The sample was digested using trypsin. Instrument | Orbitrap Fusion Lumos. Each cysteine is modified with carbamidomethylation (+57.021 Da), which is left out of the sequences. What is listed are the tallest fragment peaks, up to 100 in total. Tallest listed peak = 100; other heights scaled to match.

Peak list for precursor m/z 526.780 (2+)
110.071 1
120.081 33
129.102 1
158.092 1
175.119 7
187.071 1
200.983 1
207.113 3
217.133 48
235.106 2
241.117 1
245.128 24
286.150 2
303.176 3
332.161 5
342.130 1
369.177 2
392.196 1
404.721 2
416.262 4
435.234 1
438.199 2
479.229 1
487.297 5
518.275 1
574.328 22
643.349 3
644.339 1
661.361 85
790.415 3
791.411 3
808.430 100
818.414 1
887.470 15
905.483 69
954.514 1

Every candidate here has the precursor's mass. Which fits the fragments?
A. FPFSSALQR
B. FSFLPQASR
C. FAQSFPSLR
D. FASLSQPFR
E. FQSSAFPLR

Answer: A, FPFSSALQR. Ion matches (b and y): 12 for A, 4 for B, 2 for C, 2 for D and 2 for E.

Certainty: very high, 99%
Peak identities: 808.43: y7, 661.36: y6, 905.48: y8, 217.13: a2, 120.08: imm(F), 245.13: b2, 574.33: y5, 887.47: y8-H2O, 175.12: y1, 487.30: y4, 332.16: int. PFS, 416.26: y3, 791.41: y7-NH3, 790.42: y7-H2O, 643.35: y6-H2O, 303.18: y2, 207.11: int. FS-CO, 286.15: y2-NH3, 404.72: y7++, 235.11: int. FS, 479.23: b4, 644.34: y6-NH3, 392.20: b3, 158.09: y1-NH3